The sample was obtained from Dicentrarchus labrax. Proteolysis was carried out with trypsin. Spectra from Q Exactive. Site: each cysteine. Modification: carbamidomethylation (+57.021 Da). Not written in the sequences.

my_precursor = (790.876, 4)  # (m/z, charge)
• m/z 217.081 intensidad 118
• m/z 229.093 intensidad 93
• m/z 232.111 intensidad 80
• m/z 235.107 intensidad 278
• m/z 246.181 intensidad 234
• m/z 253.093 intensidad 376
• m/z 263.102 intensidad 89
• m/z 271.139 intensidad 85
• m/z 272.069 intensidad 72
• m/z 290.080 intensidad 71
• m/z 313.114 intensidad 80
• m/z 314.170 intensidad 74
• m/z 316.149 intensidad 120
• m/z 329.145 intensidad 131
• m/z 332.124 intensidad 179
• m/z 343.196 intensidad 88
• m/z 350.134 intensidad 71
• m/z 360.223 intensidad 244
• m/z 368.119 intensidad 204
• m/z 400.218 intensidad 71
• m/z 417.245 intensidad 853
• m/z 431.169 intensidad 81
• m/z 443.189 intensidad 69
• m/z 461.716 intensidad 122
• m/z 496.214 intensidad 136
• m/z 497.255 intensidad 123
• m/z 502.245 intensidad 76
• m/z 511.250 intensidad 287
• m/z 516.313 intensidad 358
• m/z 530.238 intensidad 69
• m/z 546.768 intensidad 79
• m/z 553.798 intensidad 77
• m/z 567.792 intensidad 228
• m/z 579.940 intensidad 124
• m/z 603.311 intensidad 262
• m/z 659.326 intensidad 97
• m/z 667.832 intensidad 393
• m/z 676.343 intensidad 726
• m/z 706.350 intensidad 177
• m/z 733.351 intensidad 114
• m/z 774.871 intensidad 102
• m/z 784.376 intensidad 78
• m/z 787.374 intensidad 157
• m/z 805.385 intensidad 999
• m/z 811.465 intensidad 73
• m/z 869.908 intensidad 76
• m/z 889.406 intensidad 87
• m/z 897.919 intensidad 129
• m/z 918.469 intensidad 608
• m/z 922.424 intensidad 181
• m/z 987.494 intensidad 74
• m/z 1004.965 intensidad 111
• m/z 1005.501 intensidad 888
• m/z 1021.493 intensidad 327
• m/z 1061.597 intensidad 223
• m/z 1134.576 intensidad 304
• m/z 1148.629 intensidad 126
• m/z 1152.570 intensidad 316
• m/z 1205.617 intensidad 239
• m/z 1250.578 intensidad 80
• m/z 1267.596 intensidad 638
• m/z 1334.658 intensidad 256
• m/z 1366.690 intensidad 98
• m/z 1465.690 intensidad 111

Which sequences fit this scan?
DHDKPISEVLAEMTNGGVDFSLECVGNVK
Posterior probability: 99%

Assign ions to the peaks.
805.385 (y7), 1005.501 (y9), 417.245 (y4), 676.343 (y6), 1267.596 (y11), 918.469 (y8), 667.832 (b12^2+), 253.093 (b2), 516.313 (y5), 1021.493 (b9), 1152.570 (y10), 1134.576 (b10), 511.250 (b9^2+), 235.107 (internal FS), 603.311 (b11^2+), 1334.658 (b12), 360.223 (y3), 1205.617 (b11), 246.181 (y2), 567.792 (b10^2+), 368.119 (b3), 922.424 (b8), 332.124 (internal AEM), 706.350 (b6), 787.374 (y7-H2O), 496.214 (b4), 329.145 (internal GGVD), 897.919 (b17^2+), 579.940 (b16^3+), 461.716 (b8^2+), 316.149 (internal SEV), 217.081 (internal SE), 733.351 (b13^2+), 1465.690 (b13), 1004.965 (b19^2+), 774.871 (b14-H2O^2+), 229.093 (internal NGG), 263.102 (internal DF), 343.196 (y3-NH3), 889.406 (b17-NH3^2+), 271.139 (internal VGN), 431.169 (internal CVGN), 1250.578 (y11-NH3), 502.245 (b9-H2O^2+), 987.494 (y9-H2O), 314.170 (internal LAE), 272.069 (internal EC-H2O), 350.134 (internal DFS), 290.080 (internal EC), 400.218 (y4-NH3)